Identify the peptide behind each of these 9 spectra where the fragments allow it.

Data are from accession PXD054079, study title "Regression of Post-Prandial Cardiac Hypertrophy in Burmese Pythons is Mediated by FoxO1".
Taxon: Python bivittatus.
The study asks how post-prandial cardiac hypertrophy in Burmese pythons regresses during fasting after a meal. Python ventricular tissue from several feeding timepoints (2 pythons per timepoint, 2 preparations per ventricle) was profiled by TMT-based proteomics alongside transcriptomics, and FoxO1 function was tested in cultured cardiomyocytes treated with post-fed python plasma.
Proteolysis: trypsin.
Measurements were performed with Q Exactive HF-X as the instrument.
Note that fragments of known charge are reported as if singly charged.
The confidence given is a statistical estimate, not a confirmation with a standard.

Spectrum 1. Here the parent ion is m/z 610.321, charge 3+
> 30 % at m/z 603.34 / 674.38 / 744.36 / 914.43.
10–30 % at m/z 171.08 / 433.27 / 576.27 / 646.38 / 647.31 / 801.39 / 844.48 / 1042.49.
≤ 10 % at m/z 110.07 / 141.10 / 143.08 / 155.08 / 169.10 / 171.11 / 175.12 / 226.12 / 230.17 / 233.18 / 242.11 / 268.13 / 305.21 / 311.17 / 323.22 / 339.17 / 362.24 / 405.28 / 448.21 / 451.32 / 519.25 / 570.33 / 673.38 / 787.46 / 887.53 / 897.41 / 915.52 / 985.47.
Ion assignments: 175.12 is y1, 448.21 is y4, 519.25 is y5, 576.27 is y6, 647.31 is y7, 744.36 is y8, 801.39 is y9, 914.43 is y10, 985.47 is y11, 1042.49 is y12, 362.24 is b1, 433.27 is b2, 603.34 is b4, 674.38 is b5, 787.46 is b6, 844.48 is b7, 915.52 is b8, 897.41 is y10-NH3, 405.28 is a2, 646.38 is a5, 887.53 is a8, 141.10 is int. PA-CO, 143.08 is int. P[+15.9949]G-CO, 155.08 is int. GP, 169.10 is int. PA, 171.08 is int. P[+15.9949]G, 171.11 is int. IG, 226.12 is int. GPA, 242.11 is int. AP[+15.9949]G, 268.13 is int. P[+15.9949]GP, 339.17 is int. AP[+15.9949]GP, 305.21 is intact tag
Likeliest peptide: [+304.2071]-GAP[+15.9949]GAIGAP[+15.9949]GPAGASGER
Match probability: 75%

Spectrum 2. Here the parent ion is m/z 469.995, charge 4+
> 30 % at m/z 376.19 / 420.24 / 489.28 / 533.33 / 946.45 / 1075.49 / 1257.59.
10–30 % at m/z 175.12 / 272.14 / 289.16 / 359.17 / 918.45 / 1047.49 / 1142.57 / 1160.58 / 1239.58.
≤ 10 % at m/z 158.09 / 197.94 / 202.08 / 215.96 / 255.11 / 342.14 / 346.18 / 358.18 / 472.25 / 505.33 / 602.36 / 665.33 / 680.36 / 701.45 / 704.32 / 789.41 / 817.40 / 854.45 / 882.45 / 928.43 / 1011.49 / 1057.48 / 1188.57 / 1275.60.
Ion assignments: 175.12 is y1, 289.16 is y2, 376.19 is y3, 489.28 is y4, 602.36 is y5, 420.24 is b1, 533.33 is b2, 680.36 is b3, 946.45 is b5, 1075.49 is b6, 1188.57 is b7, 1275.60 is b8, 158.09 is y1-NH3, 272.14 is y2-NH3, 358.18 is y3-H2O, 359.17 is y3-NH3, 472.25 is y4-NH3, 882.45 is b5-CH4SO, 928.43 is b5-H2O, 1011.49 is b6-CH4SO, 1057.48 is b6-H2O, 1257.59 is b8-H2O, 505.33 is a2, 918.45 is a5, 1047.49 is a6, 1160.58 is a7, 202.08 is int. SN
Likeliest peptide: [+304.2071]-DIM[+15.9949]LEELSLLSNR plus an aluminium ion in place of three protons (+23.958 Da), site not determined
Match probability: 90%
Species: Python bivittatus

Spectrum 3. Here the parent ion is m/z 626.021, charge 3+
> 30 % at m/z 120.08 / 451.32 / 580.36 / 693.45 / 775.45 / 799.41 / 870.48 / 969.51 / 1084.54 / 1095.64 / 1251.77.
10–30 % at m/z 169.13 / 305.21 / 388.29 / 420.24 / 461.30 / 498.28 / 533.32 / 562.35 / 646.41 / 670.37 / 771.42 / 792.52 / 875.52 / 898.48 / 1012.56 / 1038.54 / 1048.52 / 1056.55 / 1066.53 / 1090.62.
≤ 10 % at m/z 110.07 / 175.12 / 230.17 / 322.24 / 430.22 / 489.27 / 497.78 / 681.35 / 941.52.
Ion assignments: 451.32 is y1, 580.36 is y2, 693.45 is y3, 792.52 is y4, 420.24 is b1, 533.32 is b2, 646.41 is b3, 799.41 is b4, 898.48 is b5, 969.51 is b6, 1084.54 is b7, 562.35 is y2-H2O, 1066.53 is b7-H2O, 771.42 is a4, 870.48 is a5, 941.52 is a6, 1056.55 is a7, 305.21 is intact tag
Likeliest peptide: [+304.2071]-DLLEVADVLEK[+304.2071] + an aluminium ion in place of three protons (+23.958 Da) (site open)
Match probability: 90%
Species: Python bivittatus

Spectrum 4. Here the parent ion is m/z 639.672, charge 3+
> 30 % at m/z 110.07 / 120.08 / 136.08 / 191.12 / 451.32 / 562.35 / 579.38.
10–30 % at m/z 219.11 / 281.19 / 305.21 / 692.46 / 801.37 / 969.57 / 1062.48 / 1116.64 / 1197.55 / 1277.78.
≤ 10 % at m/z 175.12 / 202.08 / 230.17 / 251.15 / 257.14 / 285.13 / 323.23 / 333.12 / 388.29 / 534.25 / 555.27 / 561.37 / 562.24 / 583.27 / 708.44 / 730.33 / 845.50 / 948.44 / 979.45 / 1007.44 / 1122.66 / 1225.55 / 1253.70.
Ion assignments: 451.32 is y1, 579.38 is y2, 692.46 is y3, 969.57 is y6, 1116.64 is y7, 1253.70 is y8, 219.11 is b2, 801.37 is b7, 948.44 is b8, 1062.48 is b10, 1225.55 is b11, 561.37 is y2-H2O, 562.35 is y2-NH3, 191.12 is a2, 1197.55 is a11, 202.08 is int. SN, 251.15 is int. LH, 257.14 is int. HF-CO, 285.13 is int. HF, 333.12 is int. SNM, 110.07 is Imm-H, 120.08 is Imm-F, 136.08 is Imm-Y, 305.21 is intact tag
Likeliest peptide: AFSNMLHFGGYLQK[+304.2071]
Match probability: 99%
Monoisotopic mass: 1915.9939 Da
Species: Python bivittatus

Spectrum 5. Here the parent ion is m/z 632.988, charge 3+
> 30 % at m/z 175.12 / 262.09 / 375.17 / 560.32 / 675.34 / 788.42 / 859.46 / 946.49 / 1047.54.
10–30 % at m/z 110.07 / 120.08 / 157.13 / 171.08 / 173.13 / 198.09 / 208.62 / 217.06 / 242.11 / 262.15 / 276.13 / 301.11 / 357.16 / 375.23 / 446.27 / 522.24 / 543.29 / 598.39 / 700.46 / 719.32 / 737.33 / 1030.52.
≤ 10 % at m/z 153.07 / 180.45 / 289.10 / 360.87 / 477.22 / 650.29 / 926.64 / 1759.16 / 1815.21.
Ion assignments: 175.12 is y1, 262.15 is y2, 375.23 is y3, 446.27 is y4, 560.32 is y5, 675.34 is y6, 788.42 is y7, 859.46 is y8, 946.49 is y9, 1047.54 is y10, 262.09 is b2, 375.17 is b3, 522.24 is b4, 650.29 is b5, 737.33 is b6, 543.29 is y5-NH3, 1030.52 is y10-NH3, 198.09 is b2-CH4SO, 357.16 is b3-H2O, 719.32 is b6-H2O, 276.13 is int. FQ, 301.11 is int. DNA, 120.08 is Imm-F
Likeliest peptide: M[+15.9949]NLFQSITSALDNALSR
Match probability: 99%
Monoisotopic mass: 1895.9411 Da
Species: Python bivittatus

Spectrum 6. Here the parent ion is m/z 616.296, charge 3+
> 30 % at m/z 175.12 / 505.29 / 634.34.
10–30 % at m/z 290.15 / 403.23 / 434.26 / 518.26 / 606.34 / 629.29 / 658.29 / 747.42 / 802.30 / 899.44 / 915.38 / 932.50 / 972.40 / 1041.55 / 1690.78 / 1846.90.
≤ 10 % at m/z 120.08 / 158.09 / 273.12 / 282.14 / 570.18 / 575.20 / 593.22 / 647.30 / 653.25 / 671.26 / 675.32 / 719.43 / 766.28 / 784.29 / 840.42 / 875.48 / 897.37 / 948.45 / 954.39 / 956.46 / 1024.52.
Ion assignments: 175.12 is y1, 290.15 is y2, 403.23 is y3, 518.26 is y4, 671.26 is y5, 802.30 is y6, 915.38 is y7, 972.40 is y8, 434.26 is b1, 505.29 is b2, 634.34 is b3, 747.42 is b4, 875.48 is b5, 932.50 is b6, 158.09 is y1-NH3, 273.12 is y2-NH3, 653.25 is y5-H2O, 784.29 is y6-H2O, 897.37 is y7-H2O, 954.39 is y8-H2O, 606.34 is a3, 719.43 is a4
Likeliest peptide: [+304.2071]-EAEIQGLMEDLDR and an aluminium ion in place of three protons (+23.958 Da), position not fixed by the fragments
Match probability: 90%
Species: Python bivittatus

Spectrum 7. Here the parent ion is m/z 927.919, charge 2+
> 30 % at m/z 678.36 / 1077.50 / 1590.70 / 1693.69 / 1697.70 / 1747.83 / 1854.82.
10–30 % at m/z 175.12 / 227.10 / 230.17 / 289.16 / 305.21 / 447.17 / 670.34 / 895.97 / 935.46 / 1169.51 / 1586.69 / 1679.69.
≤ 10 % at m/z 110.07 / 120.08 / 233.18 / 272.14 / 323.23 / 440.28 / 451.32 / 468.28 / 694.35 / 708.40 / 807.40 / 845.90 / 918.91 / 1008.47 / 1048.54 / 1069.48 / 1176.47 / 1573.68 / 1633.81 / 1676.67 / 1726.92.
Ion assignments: 447.17 is y4, 678.36 is b3, 807.40 is b4, 935.46 is b6, 1048.54 is b7, 918.91 is prec-H2O++, 305.21 is intact tag
Likeliest peptide: [+304.2071]-C[+57.0215]VNEAGIGESSPESD
Match probability: 70%

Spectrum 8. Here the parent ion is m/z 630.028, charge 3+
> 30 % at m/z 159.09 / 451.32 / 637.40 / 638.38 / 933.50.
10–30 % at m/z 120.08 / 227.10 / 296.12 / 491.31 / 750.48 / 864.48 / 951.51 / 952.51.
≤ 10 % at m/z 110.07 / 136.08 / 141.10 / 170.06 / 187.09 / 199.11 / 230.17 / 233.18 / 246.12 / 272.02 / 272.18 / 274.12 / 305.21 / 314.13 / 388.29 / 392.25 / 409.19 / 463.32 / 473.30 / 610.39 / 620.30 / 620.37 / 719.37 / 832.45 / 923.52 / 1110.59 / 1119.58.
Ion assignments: 451.32 is y1, 637.40 is y2, 750.48 is y3, 392.25 is b1, 491.31 is b2, 638.38 is b3, 864.48 is b5, 951.51 is b6, 473.30 is b2-H2O, 620.37 is b3-H2O, 933.50 is b6-H2O, 1119.58 is b7-H2O, 463.32 is a2, 610.39 is a3, 923.52 is a6, 199.11 is int. PE-CO, 227.10 is int. PE, 246.12 is int. SW-CO, 274.12 is int. SW, 296.12 is int. PES-H2O, 314.13 is int. PES, 120.08 is Imm-F, 159.09 is Imm-W, 305.21 is intact tag, 952.51 is b6 iso1
Likeliest peptide: [+304.2071]-SVFPESWLWK[+304.2071] selected as M+1
Match probability: 99%
Monoisotopic mass: 1886.0588 Da
Species: Python bivittatus

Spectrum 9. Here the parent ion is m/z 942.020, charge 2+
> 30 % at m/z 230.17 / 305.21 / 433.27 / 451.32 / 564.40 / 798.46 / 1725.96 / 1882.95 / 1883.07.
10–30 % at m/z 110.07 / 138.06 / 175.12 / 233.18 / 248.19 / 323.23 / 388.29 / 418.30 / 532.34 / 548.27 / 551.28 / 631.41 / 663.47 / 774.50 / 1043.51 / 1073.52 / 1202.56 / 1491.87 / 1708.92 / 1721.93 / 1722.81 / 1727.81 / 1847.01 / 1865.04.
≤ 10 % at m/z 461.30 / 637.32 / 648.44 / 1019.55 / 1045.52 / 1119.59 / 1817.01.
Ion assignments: 451.32 is y1, 564.40 is y2, 663.47 is y3, 433.27 is b1, 532.34 is b2, 631.41 is b3, 798.46 is y4-H2O, 1119.59 is y7-H2O, 1202.56 is b8-H2O, 305.21 is intact tag
Likeliest peptide: [+304.2071]-QVVDSAYEVIK[+304.2071] + an aluminium ion in place of three protons (+23.958 Da) (site open)
Match probability: 90%